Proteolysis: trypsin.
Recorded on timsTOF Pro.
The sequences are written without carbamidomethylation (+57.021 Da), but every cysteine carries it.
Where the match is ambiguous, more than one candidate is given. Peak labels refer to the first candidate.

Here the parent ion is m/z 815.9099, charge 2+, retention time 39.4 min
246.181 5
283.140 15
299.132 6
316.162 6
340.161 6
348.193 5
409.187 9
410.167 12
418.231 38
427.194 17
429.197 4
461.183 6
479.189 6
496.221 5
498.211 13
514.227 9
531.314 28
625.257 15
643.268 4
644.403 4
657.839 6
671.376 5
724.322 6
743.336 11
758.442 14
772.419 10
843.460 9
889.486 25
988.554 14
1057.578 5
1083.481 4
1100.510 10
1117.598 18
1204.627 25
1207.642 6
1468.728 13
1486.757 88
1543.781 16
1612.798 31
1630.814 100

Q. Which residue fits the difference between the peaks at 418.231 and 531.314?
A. gap=113.083; residue=leucine or isoleucine (L/I); residue mass=113.084

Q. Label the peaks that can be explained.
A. 246.181 (y2); 418.231 (y4); 531.314 (y5); 644.403 (y6); 758.442 (y7); 889.486 (y8); 988.554 (y9); 1117.598 (y10); 1204.627 (y11); 1486.757 (y14); 1543.781 (y15); 299.132 (b4); 427.194 (b5); 514.227 (b6); 643.268 (b7); 1100.510 (b11); 657.839 (y12-18^2); 1468.728 (y14-18); 409.187 (b5-18); 410.167 (b5-17); 496.221 (b6-18); 625.257 (b7-18); 724.322 (b8-18); 1083.481 (b11-17); 1630.814 (p); 283.140 (internal PGQ); 340.161 (internal GPGQ)

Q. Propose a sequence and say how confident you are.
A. SGPGQSEVMNIIGDVK (confident, 99%)
Further peaks fit a co-eluting peptide: LFSGAVTLATPDQLAK (2+), giving 348.193 (b3); 671.376 (y6); 772.419 (y7); 843.460 (y8)